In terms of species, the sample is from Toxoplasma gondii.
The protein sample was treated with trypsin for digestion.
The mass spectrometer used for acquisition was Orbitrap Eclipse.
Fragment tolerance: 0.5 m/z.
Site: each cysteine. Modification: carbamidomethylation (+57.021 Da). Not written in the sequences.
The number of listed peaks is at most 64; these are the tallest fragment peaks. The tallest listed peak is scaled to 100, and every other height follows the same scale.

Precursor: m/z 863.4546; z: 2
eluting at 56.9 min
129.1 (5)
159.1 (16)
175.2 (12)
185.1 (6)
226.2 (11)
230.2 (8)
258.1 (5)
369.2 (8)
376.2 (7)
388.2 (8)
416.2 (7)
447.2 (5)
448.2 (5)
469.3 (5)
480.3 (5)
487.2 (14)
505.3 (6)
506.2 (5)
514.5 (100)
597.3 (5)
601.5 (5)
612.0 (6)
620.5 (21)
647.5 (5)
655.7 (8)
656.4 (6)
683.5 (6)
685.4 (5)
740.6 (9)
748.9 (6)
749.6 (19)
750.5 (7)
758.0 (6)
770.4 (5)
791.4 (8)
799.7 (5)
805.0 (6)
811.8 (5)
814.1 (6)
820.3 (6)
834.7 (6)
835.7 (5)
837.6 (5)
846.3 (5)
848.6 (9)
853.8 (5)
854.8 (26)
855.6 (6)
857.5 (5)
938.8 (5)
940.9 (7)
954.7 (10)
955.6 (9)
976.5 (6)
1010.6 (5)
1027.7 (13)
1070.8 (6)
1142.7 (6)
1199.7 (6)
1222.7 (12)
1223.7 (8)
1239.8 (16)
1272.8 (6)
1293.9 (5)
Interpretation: SAAWAPDSPLGSVGVRR
Confidence in the match: firm
Mods: none | Formula: C75H120N24O23 | Precursor mass error: -0.7 ppm | Matched intensity: 45% | Bond coverage: 6 of 16 | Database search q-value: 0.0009 | Protein match: Uncharacterized protein (TGME49_234250, S8ETW5) | Position in protein: 618-634 | Organism: Toxoplasma gondii | Observed mass: 1724.895 Da | Order not fixed by the main ion series: S1-A3, S8-R16
Peak assignments:
  175.2 y1
  230.2 b3
  388.2 a4
  416.2 b4
  469.3 b5-H2O
  487.2 b5
  514.5 y10++
  620.5 y12++
  854.8 prec-H2O++
  1010.6 y10-NH3
  1027.7 y10
  1142.7 y11
  1222.7 y12-NH3
  1223.7 y12-NH3 isotope
  1239.8 y12